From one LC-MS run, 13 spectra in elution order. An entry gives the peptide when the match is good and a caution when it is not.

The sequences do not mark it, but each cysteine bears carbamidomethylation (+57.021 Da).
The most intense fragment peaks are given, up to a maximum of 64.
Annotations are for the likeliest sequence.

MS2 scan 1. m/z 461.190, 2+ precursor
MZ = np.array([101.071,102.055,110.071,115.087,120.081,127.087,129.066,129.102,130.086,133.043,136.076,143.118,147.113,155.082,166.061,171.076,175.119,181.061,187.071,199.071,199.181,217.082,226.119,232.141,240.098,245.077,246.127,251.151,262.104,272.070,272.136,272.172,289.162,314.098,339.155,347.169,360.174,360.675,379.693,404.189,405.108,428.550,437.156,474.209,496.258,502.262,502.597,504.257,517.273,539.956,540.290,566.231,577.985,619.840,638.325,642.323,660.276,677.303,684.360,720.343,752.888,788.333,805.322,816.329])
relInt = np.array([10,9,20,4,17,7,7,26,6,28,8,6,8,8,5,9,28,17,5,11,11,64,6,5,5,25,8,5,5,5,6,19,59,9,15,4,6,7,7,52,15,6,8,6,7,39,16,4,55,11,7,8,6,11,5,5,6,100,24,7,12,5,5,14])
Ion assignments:
175.119	y1 +R
289.162	y2 +N
404.189	y3 +D
517.273	y4 +L
677.303	y5 +C
339.155	y5(2+)
245.077	b2 +DE
405.108	b3 +C
272.136	y2-NH3
660.276	y5-NH3
788.333	y6-H2O
217.082	a2
102.055	imm(E)
133.043	imm(C(cam))
Best candidate: DECLDNR, probability 0.98
PTMs: only the fixed ones; Chemical formula: C34H56N12O16S; Calculated mass: 920.3658 Da; Share of listed intensity explained: 50%; Bond coverage: 5 of 6; Order not fixed by the main ion series: D1-E2

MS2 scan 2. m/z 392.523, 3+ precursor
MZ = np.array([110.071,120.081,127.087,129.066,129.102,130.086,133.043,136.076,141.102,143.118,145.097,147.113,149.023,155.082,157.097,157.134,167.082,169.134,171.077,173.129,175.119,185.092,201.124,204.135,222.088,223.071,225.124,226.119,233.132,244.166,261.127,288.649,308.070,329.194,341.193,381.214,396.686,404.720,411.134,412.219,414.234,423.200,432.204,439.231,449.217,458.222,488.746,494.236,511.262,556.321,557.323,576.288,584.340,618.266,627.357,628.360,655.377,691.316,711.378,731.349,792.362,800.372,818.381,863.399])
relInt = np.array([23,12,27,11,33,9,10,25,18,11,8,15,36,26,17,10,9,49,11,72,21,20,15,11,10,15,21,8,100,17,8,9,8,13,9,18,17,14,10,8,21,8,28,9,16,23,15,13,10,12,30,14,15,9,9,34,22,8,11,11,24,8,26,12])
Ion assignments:
147.113	y1 +K
204.135	y2 +G
618.266	y5 +CTH(+15.99)
731.349	y6 +L
818.381	y7 +S
458.222	y8(2+) +P
261.127	b2 +M(+15.99)I
129.102	y1-H2O
130.086	y1-NH3
800.372	y7-H2O
449.217	y8-H2O(2+)
381.214	b4-CH4SO
233.132	a2
110.071	imm(H)
133.043	imm(C(cam))
Best candidate: M(+15.99)IPSLCTH(+15.99)GK, probability 0.50

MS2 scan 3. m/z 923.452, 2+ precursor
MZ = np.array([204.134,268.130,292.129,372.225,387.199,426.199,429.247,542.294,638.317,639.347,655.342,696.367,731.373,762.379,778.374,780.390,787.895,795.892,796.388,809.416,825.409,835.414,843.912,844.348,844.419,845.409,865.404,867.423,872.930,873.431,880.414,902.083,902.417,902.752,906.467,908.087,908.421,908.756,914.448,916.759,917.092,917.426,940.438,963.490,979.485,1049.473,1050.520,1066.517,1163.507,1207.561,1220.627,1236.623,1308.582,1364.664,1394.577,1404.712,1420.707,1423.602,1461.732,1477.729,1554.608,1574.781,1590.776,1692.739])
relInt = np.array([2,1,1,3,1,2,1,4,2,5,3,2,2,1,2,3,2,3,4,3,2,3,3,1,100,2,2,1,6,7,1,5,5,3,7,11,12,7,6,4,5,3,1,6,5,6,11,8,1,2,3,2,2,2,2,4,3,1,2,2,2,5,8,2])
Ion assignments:
204.134	y2 +GK
372.225	y4 +PA
429.247	y5 +G
542.294	y6 +P(+15.99)
639.347	y7 +P
696.367	y8 +G
809.416	y9 +P(+15.99)
906.467	y10 +P
963.490	y11 +G
1050.520	y12 +S
1220.627	y14 +GI
1420.707	y16 +P(+15.99)S
1477.729	y17 +G
1590.776	y18 +P(+15.99)
795.892	y18(2+)
844.419	y19(2+) +P
872.930	y20(2+) +G
426.199	b5
796.388	b9
940.438	b11 +SG
1207.561	b14 +PP(+15.99)G
835.414	y19-H2O(2+)
778.374	b9-H2O
865.404	b10-H2O
914.448	precursor-H2O(2+)
268.130	GPP(+15.99) internal
873.431	y20(2+) 13C
Best candidate: TGPP(+15.99)GP(+15.99)SGISGPP(+15.99)GPP(+15.99)GPAGK, probability 0.55 / TGP(+15.99)P(+15.99)GPSGISGPP(+15.99)GPP(+15.99)GPAGK, probability 0.15

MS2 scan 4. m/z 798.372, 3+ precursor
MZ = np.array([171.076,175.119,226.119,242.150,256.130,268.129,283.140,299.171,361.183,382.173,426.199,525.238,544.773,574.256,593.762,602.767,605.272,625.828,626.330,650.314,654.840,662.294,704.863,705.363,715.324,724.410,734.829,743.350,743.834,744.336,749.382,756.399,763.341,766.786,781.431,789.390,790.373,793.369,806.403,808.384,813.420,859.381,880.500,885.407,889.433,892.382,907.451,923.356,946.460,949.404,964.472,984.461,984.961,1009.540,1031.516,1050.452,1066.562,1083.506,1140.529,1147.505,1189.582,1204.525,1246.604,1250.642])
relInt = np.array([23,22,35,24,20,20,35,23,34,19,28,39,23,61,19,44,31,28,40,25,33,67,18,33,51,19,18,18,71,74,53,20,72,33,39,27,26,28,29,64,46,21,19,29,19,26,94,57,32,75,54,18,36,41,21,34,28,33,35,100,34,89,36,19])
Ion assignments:
175.119	y1 +R
361.183	y3 +GE
605.272	y5 +PM(+15.99)
662.294	y6 +G
763.341	y7 +T
382.173	y7(2+)
892.382	y8 +E
949.404	y9 +G
1050.452	y10 +T
1147.505	y11 +P
574.256	y11(2+)
1204.525	y12 +G
602.767	y12(2+)
715.324	y14(2+) +PQ
743.834	y15(2+) +G
793.369	y16(2+) +V
984.461	y20(2+)
256.130	b3 +TGP
426.199	b5 +P(+15.99)G
808.384	b9
907.451	b10 +V
964.472	b11 +G
1189.582	b13 +PQ
1246.604	b14 +G
885.407	y9-CH4SO
1083.506	y11-CH4SO
1140.529	y12-CH4SO
593.762	y12-H2O(2+)
734.829	y15-H2O(2+)
790.373	b9-H2O
946.460	b11-H2O
171.076	P(+15.99)G internal
226.119	PQ internal
268.129	GPP(+15.99) internal
283.140	GPQ internal
744.336	y15(2+) 13C
984.961	y20(2+) 13C
Best candidate: TGPP(+15.99)GP(+15.99)P(+15.99)GVVGPQGPTGETGPM(+15.99)GER, probability 0.45 / TGPP(+15.99)GP(+15.99)P(+15.99)GVVGPQGPTGETGP(+15.99)MGER, probability 0.30

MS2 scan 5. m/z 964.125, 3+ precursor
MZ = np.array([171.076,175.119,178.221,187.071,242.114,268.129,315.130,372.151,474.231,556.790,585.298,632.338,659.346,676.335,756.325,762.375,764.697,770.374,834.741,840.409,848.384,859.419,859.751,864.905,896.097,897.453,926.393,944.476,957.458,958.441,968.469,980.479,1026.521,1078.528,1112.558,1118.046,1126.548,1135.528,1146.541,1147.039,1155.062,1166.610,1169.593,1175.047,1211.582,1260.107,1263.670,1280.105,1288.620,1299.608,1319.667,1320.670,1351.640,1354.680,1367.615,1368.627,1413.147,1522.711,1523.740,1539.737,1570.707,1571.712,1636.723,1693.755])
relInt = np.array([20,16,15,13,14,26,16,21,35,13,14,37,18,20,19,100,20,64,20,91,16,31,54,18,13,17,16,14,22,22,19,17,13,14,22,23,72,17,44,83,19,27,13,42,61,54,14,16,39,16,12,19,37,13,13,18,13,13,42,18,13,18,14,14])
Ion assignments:
175.119	y1 +R
474.231	y4 +P(+15.99)GE
659.346	y6 +GK
944.476	y9 +GEV
1112.558	y11 +PA
556.790	y11(2+)
1169.593	y12 +G
585.298	y12(2+)
1523.740	y16
762.375	y16(2+)
1126.548	y23(2+)
1155.062	y24(2+) +G
1211.582	y25(2+) +P(+15.99)
1260.107	y26(2+) +P
1288.620	y27(2+) +G
859.419	y27(3+)
187.071	b2 +GE
315.130	b3 +Q
372.151	b4 +G
1367.615	b14
1118.046	y23-NH3(2+)
1146.541	y24-NH3(2+)
1280.105	y27-NH3(2+)
958.441	precursor-NH3(3+)
171.076	P(+15.99)G internal
242.114	GPS internal
268.129	GPP(+15.99) internal
859.751	y27(3+) 13C
1147.039	y24-NH3(2+) 13C
1368.627	b14 13C
Best candidate: GEQGPP(+15.99)GP(+15.99)P(+15.99)GFQGLP(+15.99)GPSGPAGEVGKP(+15.99)GER, probability 0.25 / GEQGPP(+15.99)GPP(+15.99)GFQGLP(+15.99)GP(+15.99)SGPAGEVGKP(+15.99)GER, probability 0.10

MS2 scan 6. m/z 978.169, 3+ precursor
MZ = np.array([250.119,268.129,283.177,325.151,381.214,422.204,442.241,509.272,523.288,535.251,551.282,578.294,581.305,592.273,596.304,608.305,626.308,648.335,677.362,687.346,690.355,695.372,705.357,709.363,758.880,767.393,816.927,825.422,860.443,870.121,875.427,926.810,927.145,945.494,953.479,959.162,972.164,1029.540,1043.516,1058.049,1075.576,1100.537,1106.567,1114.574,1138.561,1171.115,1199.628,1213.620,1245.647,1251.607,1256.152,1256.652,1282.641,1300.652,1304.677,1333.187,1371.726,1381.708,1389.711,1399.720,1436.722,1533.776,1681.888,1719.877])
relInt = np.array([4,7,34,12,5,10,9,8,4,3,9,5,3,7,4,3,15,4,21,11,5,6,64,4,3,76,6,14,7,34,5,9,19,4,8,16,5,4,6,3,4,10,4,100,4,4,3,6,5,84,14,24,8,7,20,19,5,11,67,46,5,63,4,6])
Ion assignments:
442.241	y4
825.422	y9
953.479	y10 +Q
1138.561	y12 +GQ
1251.607	y13 +P(+15.99)
626.308	y13(2+)
690.355	y14(2+) +K
1436.722	y15 +G
1533.776	y16 +P
767.393	y16(2+)
816.927	y17(2+) +V
1719.877	y18 +S
860.443	y18(2+)
945.494	y20(2+) +GI
1029.540	y22(2+) +PA
1058.049	y23(2+) +G
1114.574	y24(2+) +P(+15.99)
1171.115	y25(2+) +I
1199.628	y26(2+) +G
1256.152	y27(2+) +P(+15.99)
1304.677	y28(2+) +P
1333.187	y29(2+) +G
1389.711	y30(2+) +P(+15.99)
926.810	y30(3+)
959.162	y31(3+) +P
268.129	b3 +GPP(+15.99)
325.151	b4 +G
422.204	b5 +P
535.251	b6 +P(+15.99)
592.273	b7 +G
705.357	b8 +I
875.427	b10 +P(+15.99)G
1043.516	b12 +PA
1100.537	b13 +G
1213.620	b14 +I
1300.652	b15 +S
1399.720	b16 +V
1681.888	b19 +PGK
758.880	y16-NH3(2+)
250.119	b3-H2O
687.346	b8-H2O
1282.641	b15-H2O
1381.708	b16-H2O
677.362	a8
1371.726	a16
972.164	precursor-H2O(3+)
283.177	PGK internal
381.214	PP(+15.99)GI internal
509.272	P(+15.99)GPAGI internal
551.282	P(+15.99)GPP(+15.99)GI internal
581.305	PGKP(+15.99)GQ internal
927.145	y30(3+) 13C
1256.652	y27(2+) 13C
Best candidate: GPP(+15.99)GPP(+15.99)GIP(+15.99)GPAGISVPGKP(+15.99)GQQGPTGAP(+15.99)GPR, probability 0.75

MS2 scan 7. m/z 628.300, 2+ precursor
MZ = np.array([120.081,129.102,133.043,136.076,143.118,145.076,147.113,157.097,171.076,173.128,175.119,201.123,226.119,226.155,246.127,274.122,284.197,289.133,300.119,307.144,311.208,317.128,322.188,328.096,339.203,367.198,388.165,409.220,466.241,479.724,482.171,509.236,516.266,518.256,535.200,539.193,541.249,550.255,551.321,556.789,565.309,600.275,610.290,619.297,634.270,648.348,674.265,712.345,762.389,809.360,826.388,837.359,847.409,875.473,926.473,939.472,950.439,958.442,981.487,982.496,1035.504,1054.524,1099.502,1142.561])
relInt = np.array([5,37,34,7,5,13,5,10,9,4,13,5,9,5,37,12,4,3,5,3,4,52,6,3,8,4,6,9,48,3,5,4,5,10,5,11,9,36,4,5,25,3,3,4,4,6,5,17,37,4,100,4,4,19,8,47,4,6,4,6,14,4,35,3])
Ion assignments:
175.119	y1 +R
322.188	y2 +F
409.220	y3 +S
466.241	y4 +G
565.309	y5 +V
712.345	y6 +M(+15.99)
826.388	y7 +N
939.472	y8 +I
1099.502	y9 +C
550.255	y9(2+)
157.097	b2 +GV
317.128	b3 +C
648.348	y6-CH4SO
762.389	y7-CH4SO
809.360	y7-NH3
875.473	y8-CH4SO
1035.504	y9-CH4SO
518.256	y9-CH4SO(2+)
541.249	y9-H2O(2+)
674.265	b6-NH3
129.102	a2
289.133	a3
619.297	precursor-H2O(2+)
246.127	CI-CO internal
274.122	CI internal
388.165	CIN internal
535.200	CINM(+15.99) internal
120.081	imm(F)
133.043	imm(C(cam))
Best candidate: GVCINM(+15.99)VGSFR, probability 0.99
PTMs: oxidation on M6; Chemical formula: C52H86N16O16S2; Calculated mass: 1254.5849 Da; Share of listed intensity explained: 78%; Bond coverage: 9 of 10; Order not fixed by the main ion series: G1-V2

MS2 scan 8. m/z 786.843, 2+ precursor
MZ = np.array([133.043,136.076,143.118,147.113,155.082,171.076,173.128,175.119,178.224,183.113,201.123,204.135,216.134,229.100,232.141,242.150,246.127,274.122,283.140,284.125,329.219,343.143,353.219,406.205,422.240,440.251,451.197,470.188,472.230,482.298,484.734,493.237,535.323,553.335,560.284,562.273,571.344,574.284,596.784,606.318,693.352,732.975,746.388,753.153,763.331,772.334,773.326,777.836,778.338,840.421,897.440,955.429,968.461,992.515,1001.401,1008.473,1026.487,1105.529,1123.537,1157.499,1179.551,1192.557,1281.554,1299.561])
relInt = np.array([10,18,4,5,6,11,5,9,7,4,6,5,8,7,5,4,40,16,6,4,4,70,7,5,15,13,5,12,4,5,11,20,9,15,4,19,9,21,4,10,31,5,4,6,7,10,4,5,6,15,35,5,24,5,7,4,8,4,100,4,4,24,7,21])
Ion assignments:
175.119	y1 +R
232.141	y2 +G
406.205	y4 +SS
493.237	y5 +S
606.318	y6 +L
693.352	y7 +S
840.421	y8 +F
897.440	y9 +G
1026.487	y10 +E
1299.561	y12 +CP(+15.99)
274.122	b2 +CL
1008.473	y10-H2O
1281.554	y12-H2O
133.043	a1
246.127	a2
777.836	precursor-H2O(2+)
778.338	precursor-H2O(2+) 13C
Best candidate: CLCP(+15.99)EGFSLSSSGR, probability 0.55

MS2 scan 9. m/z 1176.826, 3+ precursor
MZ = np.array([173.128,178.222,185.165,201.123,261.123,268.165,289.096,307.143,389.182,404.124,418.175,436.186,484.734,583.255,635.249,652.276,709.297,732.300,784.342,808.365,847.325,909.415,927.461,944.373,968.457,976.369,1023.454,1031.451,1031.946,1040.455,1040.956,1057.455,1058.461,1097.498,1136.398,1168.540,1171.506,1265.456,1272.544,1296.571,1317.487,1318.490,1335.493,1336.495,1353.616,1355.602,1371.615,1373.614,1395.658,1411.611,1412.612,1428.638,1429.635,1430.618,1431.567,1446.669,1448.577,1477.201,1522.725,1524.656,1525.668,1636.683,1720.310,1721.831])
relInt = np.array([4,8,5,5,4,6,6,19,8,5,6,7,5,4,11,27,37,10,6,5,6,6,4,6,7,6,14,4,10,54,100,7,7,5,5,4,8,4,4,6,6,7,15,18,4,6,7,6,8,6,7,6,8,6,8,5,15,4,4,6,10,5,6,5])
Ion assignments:
307.143	y2 +CK
436.186	y3 +E
583.255	y4 +F
1040.956	y19(2+)
1097.498	y20(2+) +I
732.300	b7
847.325	b8 +D
976.369	b9 +E
1136.398	b10 +C
1335.493	b12 +QA
1448.577	b13 +I
418.175	y3-H2O
652.276	y5-H2O
709.297	y6-H2O
808.365	y7-H2O
909.415	y8-H2O
1023.454	y9-H2O
1296.571	y11-H2O
1411.611	y12-NH3
1524.656	y14-H2O
1636.683	y15-NH3
1031.946	y19-H2O(2+)
1317.487	b12-H2O
173.128	TV-CO internal
201.123	TV internal
268.165	IPG internal
289.096	CQ internal
404.124	CQD internal
1318.490	b12-H2O 13C
1336.495	b12 13C
1412.612	y12-NH3 13C
1525.668	y14-H2O 13C
Best candidate: TGACQDVDECQAIPGLCQ(-17.03)GGNCINTVGSFECK, probability 0.25 / TGACQDVDECQAIPGLCQGGN(-17.03)CINTVGSFECK, probability 0.10

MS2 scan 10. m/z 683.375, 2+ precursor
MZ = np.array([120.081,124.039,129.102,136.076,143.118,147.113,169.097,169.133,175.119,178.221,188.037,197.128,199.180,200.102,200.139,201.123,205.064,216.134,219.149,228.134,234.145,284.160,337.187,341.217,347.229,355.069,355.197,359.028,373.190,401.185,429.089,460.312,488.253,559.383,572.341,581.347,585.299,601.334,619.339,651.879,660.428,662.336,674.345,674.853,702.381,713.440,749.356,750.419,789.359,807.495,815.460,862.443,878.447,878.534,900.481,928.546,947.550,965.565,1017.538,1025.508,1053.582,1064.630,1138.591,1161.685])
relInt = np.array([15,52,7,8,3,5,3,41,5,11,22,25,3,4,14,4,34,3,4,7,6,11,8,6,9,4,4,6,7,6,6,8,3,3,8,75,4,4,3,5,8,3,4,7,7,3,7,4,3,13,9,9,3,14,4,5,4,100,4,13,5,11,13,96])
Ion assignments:
147.113	y1 +K
234.145	y2 +S
347.229	y3 +L
460.312	y4 +I
559.383	y5 +V
660.428	y6 +T
807.495	y7 +F
878.534	y8 +A
965.565	y9 +S
1064.630	y10 +V
1161.685	y11 +P
581.347	y11(2+)
205.064	b2 +GM(+15.99)
401.185	b4 +PV
129.102	y1-H2O
216.134	y2-H2O
947.550	y9-H2O
572.341	y11-H2O(2+)
337.187	b4-CH4SO
789.359	b8-H2O
373.190	a4
169.133	PV-CO internal
197.128	PV internal
201.123	TV internal
284.160	PVS internal
355.197	PVSA internal
120.081	imm(F)
Best candidate: GM(+15.99)PVSAFTVILSK, probability 0.99
PTMs: oxidation on M2; Chemical formula: C62H104N14O18S; Calculated mass: 1364.7374 Da; Share of listed intensity explained: 66%; Bond coverage: 11 of 12; Order not fixed by the main ion series: G1-M2

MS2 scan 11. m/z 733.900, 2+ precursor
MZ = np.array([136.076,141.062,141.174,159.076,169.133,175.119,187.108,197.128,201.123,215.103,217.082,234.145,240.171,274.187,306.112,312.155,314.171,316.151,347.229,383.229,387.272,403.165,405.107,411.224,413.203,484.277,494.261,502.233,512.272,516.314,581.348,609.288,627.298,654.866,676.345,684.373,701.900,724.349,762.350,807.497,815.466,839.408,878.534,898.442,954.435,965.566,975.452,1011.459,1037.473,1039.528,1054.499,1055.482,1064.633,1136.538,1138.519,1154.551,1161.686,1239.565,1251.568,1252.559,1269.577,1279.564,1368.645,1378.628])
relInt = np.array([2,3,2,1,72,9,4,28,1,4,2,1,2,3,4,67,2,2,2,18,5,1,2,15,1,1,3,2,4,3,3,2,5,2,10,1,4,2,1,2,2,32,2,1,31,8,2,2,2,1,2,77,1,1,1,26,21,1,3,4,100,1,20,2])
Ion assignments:
234.145	y2 +SK
347.229	y3 +L
807.497	y7
878.534	y8 +A
965.566	y9 +S
1064.633	y10 +V
1161.686	y11 +P
581.348	y11(2+)
654.866	y12(2+) +M(+15.99)
159.076	b2 +TG
306.112	b3 +M(+15.99)
403.165	b4 +P
502.233	b5 +V
701.900	precursor-CH4SO(2+)
Best candidate: TGM(+15.99)PVSAFTVILSK, probability 0.90
PTMs: oxidation on M3; Chemical formula: C66H111N15O20S; Calculated mass: 1465.7851 Da; Share of listed intensity explained: 8%; Bond coverage: 8 of 13; Order not fixed by the main ion series: T1-G2, F8-I11, S13-K14

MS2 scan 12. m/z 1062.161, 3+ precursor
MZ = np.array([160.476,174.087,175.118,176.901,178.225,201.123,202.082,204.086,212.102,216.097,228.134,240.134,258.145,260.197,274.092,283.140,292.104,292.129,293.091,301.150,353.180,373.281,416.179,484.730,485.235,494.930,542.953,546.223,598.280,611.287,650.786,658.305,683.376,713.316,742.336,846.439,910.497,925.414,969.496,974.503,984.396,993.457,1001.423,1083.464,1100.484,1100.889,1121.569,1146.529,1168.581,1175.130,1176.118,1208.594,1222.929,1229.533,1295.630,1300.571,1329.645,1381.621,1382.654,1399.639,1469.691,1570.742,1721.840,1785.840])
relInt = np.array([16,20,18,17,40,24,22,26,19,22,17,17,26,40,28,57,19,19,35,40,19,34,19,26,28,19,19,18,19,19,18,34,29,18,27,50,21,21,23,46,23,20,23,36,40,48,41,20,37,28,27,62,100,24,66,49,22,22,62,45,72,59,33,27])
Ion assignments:
260.197	y2 +LK
373.281	y3 +L
683.376	y5 +M(+15.99)Y
846.439	y6 +Y
974.503	y7 +Q
1121.569	y8 +F
1208.594	y9 +S
1295.630	y10 +S
1382.654	y11 +S
1469.691	y12 +S
1570.742	y13 +T
1785.840	y15 +SQ
202.082	b2 +NS
301.150	b3 +V
416.179	b4 +D
658.305	b6 +EL
1001.423	b9 +N(+0.98)NN
1100.484	b10 +V
1229.533	b11 +E
1300.571	b12 +A
1399.639	b13 +V
910.497	y7-CH4SO
1721.840	y15-CH4SO
283.140	b3-H2O
984.396	b9-NH3
1083.464	b10-NH3
1381.621	b13-H2O
174.087	a2
216.097	SQ internal
240.134	AVS-H2O internal
258.145	AVS internal
292.129	QY internal
Best candidate: NSVDELN(+0.98)NNVEAVSQTSSSSFQYM(+15.99)YLLK, probability 0.45 / NSVDELNN(+0.98)NVEAVSQTSSSSFQYM(+15.99)YLLK, probability 0.30 / NSVDELNNN(+0.98)VEAVSQTSSSSFQYM(+15.99)YLLK, probability 0.20

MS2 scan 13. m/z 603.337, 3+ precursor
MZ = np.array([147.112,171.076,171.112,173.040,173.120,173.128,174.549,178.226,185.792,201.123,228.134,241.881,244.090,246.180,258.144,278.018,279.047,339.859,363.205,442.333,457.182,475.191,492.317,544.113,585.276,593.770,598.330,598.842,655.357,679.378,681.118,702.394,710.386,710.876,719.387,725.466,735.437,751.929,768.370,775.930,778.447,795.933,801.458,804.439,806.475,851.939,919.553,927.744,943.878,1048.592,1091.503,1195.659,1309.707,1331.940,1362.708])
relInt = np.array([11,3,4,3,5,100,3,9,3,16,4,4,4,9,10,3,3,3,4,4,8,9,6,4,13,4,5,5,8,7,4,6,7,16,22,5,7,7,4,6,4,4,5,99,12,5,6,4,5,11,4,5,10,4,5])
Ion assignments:
147.112	y1 +K
246.180	y2 +V
173.128	y3(2+) +V
492.317	y4 +F
735.437	y6 +KD
806.475	y7 +A
919.553	y8 +I
1048.592	y9 +E
1195.659	y10 +F
1309.707	y11 +N
655.357	y11(2+)
719.387	y12(2+) +Q
775.930	y13(2+) +L
804.439	y14(2+) +G
201.123	b2 +SI
258.144	b3 +G
710.386	y12-H2O(2+)
710.876	y12-NH3(2+)
795.933	y14-NH3(2+)
171.112	IG internal
Best candidate: SIGLQNFEIAKDFVVK, probability 0.99
PTMs: none; Chemical formula: C84H134N20O24; Calculated mass: 1806.9880 Da; Share of listed intensity explained: 68%; Bond coverage: 13 of 15; Order not fixed by the main ion series: S1-I2, K11-D12

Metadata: The sample was obtained from Homo sapiens. Proteins were subjected to digestion with trypsin. Note that the data were acquired on Orbitrap Fusion Lumos with HCD fragmentation.